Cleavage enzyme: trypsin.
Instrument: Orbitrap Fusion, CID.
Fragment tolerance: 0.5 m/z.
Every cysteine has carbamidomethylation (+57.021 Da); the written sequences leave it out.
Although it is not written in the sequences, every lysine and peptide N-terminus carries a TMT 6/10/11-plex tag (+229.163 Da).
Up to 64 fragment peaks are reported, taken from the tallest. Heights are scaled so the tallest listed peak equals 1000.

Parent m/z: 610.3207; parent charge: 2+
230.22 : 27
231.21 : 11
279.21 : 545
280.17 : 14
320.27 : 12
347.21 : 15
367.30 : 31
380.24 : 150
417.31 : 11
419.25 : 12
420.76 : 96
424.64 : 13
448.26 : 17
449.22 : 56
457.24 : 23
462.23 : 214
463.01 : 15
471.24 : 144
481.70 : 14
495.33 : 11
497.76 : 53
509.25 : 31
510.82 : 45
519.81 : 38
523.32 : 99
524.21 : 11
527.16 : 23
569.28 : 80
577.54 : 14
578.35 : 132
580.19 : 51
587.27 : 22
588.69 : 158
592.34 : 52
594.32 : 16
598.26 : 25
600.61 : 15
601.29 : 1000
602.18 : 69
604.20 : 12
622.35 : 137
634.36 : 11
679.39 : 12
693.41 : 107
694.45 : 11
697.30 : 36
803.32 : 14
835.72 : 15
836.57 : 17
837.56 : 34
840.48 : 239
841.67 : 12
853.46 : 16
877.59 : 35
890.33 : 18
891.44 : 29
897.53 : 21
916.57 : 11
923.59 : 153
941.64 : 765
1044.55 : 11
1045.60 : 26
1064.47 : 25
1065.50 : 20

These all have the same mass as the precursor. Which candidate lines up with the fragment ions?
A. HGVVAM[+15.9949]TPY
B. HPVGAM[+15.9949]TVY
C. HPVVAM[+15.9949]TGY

A
For the b and y ions, the match counts are 17 for A, 5 for B and 3 for C.

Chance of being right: 99%
Fragment matches: y2+ at 279.21, b1+ at 367.30, y3+ at 380.24, b6++ at 420.76, b7-H2O++ at 462.23, b7++ at 471.24, y4-H2O+ at 509.25, b8++ at 519.81, b3+ at 523.32, b3+ isotope at 524.21, y4+ at 527.16, y5-H2O+ at 580.19, y5+ at 598.26, precursor-H2O++ at 601.29, b4+ at 622.35, b5+ at 693.41, b5+ isotope at 694.45, y6+ at 697.30, b6+ at 840.48, b6+ isotope at 841.67, b7-H2O+ at 923.59, b7+ at 941.64